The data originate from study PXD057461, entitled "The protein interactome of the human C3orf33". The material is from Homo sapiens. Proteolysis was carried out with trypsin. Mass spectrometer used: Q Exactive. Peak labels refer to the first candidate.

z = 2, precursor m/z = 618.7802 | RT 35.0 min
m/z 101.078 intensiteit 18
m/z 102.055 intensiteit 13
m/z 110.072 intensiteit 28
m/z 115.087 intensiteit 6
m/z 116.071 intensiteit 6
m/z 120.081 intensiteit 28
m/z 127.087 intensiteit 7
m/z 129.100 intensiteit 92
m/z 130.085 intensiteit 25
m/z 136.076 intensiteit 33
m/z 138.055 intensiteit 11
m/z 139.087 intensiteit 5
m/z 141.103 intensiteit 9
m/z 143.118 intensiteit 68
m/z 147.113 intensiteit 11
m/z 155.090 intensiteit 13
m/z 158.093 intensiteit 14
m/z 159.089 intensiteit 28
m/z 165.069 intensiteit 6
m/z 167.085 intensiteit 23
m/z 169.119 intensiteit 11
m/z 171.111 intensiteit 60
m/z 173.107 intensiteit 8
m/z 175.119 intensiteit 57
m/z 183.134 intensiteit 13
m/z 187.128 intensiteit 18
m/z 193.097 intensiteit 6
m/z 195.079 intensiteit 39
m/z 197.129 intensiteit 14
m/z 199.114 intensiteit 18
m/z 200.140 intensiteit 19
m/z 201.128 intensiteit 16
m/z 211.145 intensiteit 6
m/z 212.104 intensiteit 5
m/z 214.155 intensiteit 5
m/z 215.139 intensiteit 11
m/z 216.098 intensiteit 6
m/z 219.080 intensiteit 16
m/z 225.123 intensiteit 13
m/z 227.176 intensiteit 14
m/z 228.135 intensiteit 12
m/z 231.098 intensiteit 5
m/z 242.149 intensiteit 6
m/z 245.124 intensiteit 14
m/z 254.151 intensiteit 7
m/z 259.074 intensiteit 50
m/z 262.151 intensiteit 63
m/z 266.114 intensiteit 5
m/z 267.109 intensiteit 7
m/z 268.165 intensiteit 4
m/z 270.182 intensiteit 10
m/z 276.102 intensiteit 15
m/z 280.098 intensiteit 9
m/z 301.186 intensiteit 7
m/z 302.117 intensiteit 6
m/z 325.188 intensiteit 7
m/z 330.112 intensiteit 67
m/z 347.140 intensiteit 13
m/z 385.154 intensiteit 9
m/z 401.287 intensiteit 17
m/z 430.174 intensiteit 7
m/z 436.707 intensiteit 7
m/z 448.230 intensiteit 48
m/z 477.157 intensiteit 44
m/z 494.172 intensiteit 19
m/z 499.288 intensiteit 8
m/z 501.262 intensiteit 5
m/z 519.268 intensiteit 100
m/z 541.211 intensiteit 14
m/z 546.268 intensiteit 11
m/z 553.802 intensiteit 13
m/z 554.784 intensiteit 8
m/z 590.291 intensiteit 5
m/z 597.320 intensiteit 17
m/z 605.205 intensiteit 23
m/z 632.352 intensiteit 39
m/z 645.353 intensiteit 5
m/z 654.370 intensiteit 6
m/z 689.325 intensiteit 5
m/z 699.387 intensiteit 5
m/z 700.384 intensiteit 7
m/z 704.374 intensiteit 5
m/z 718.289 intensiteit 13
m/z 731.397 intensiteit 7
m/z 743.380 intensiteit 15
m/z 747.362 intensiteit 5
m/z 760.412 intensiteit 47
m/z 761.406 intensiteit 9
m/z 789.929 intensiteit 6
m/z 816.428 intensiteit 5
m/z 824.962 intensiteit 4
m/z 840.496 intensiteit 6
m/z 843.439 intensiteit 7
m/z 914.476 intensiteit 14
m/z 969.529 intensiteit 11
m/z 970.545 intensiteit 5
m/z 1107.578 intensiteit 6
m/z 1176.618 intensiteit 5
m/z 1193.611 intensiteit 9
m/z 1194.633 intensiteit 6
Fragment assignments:
mz,ion
158.093,y1-NH3
159.089,imm. W
175.119,y1
245.124,y2-NH3
259.074,b2
262.151,y2
266.114,b3-CH4SO
302.117,a3
330.112,b3
347.140,AM(+15.99)Q internal
448.230,y3
494.172,M(+15.99)AM(+15.99)Q internal
501.262,y4-H2O
519.268,y4
541.211,b5-CH4SO
605.205,b5
632.352,y5
718.289,b6
743.380,y6-NH3
760.412,y6
Candidate: (-17.03)-QM(+15.99)AM(+15.99)QIAWSR [almost certain]
PTMs: cyclisation to pyroglutamate on the N-terminus, oxidation on M2 and oxidation on M4
Error: +2.5 ppm
Cleavages seen: 8 of 9
Protein's organism: Homo sapiens
Measured neutral mass: 1235.546 Da